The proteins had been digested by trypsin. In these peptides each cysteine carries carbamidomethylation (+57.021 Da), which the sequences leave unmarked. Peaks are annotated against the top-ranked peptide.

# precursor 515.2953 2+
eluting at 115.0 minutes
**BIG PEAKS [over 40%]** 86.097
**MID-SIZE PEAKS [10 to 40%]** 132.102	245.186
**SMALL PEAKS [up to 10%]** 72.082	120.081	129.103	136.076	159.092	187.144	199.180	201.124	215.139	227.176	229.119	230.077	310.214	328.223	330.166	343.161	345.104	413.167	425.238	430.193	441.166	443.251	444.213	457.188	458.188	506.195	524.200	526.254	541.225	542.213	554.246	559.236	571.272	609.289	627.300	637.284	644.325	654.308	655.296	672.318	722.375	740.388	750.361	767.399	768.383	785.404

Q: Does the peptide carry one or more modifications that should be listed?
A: The answer is no.

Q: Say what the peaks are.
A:
86.10  Imm-L/I
132.10  y1
187.14  a2
201.12  int. LD-CO
215.14  b2
227.18  y2-H2O
229.12  int. LD
230.08  int. DN
245.19  y2
330.17  b3
343.16  int. LDN
345.10  int. DND
444.21  b4
458.19  int. LDND
541.23  b5-H2O
542.21  b5-NH3
559.24  b5
644.33  a6
654.31  b6-H2O
655.30  b6-NH3
672.32  b6
767.40  b7-H2O
768.38  b7-NH3
785.40  b7

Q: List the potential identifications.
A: TLDNDILLI
Match probability: 99%